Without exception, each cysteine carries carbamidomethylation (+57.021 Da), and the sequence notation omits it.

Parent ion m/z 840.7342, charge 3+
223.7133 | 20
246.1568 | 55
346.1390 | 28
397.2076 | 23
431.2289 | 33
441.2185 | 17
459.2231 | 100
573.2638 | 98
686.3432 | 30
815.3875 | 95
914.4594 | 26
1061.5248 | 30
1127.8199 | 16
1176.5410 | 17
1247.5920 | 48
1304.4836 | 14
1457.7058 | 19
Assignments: y2 +AR (246.1568) | y5 +PDD (573.2638) | y6 +L (686.3432) | y7 +E (815.3875) | y8 +V (914.4594) | y9 +F (1061.5248) | y10 +D (1176.5410) | y11 +A (1247.5920) | y13 +PL (1457.7058) | b3 +[-17.0265]-QFS (346.1390) | b4 +L (459.2231) | b4-H2O (441.2185) | a4 (431.2289) | int(PLAD) (397.2076)
Match: [-17.0265]-QFSLVFDENPLADFVELPDDAR
Confidence in the match: confident
Chemical formula: C115H166N26O38
Calculated mass: 2519.1856 Da
Error: -1.9 ppm
Explained intensity: 92%

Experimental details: The sample was prepared from Verticillium dahliae JR2. Recorded for this sample: strain: JR2; material: mycelium; medium: potato dextrose medium; time: 72 h growth; extract: GFP-Trap affinity pull-down. The proteins were cleaved with trypsin. The peptides were measured on Q Exactive HF. Processing: isotope clusters collapsed and converted to charge 1; other peaks left as measured.